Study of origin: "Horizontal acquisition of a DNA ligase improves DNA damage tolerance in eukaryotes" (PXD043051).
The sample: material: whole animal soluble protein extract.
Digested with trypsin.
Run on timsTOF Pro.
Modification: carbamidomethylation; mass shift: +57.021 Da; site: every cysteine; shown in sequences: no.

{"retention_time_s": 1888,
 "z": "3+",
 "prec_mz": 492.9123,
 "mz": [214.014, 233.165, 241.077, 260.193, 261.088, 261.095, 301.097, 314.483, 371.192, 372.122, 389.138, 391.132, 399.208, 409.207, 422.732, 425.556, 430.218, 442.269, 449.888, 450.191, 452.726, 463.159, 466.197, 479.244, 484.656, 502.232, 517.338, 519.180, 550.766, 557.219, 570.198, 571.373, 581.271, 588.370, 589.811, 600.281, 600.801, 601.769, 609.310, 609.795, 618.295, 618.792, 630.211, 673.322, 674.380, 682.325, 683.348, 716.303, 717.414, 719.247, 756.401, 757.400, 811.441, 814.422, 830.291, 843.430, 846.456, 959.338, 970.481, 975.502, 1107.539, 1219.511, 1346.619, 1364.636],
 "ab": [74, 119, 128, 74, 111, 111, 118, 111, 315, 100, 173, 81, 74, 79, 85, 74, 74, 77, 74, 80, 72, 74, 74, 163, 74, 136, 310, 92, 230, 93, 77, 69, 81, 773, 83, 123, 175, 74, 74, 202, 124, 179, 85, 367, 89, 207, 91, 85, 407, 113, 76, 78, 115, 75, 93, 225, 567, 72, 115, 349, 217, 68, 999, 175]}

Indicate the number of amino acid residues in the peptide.
The peptide has 12 residues.

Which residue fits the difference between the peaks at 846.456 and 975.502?
Gap 129.046: glutamate (E), residue mass 129.043.

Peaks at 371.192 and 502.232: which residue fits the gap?
The spacing of 131.040 matches methionine (M), whose residue mass is 131.040.

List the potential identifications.
IQEMEEEAEKLK
Est. probability: 99%
Close rivals: nothing close

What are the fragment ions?
260.193: y_2, 261.088: int. EM, 371.192: b_3, 442.269: int. AEKL, 479.244: y_8-H2O^2+, 502.232: b_4, 517.338: y_4, 588.370: y_5, 618.295: y_10^2+, 618.792: y_10^2+ isotope, 673.322: y_11-H2O^2+, 682.325: y_11^2+, 717.414: y_6, 846.456: y_7, 975.502: y_8, 1346.619: y_11-NH3

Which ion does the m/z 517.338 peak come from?
m/z 517.338 corresponds to y_4, i.e. the last 4 residues (EKLK), charge 1+.

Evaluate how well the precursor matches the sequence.
The calculated m/z is 492.9132, so the error is -1.8 ppm.

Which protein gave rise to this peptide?
RRM domain-containing protein (EDS130_LOCUS1219, A0A813N1D3, Adineta ricciae), residues 53 to 64; number of other genes with the same peptide: 1.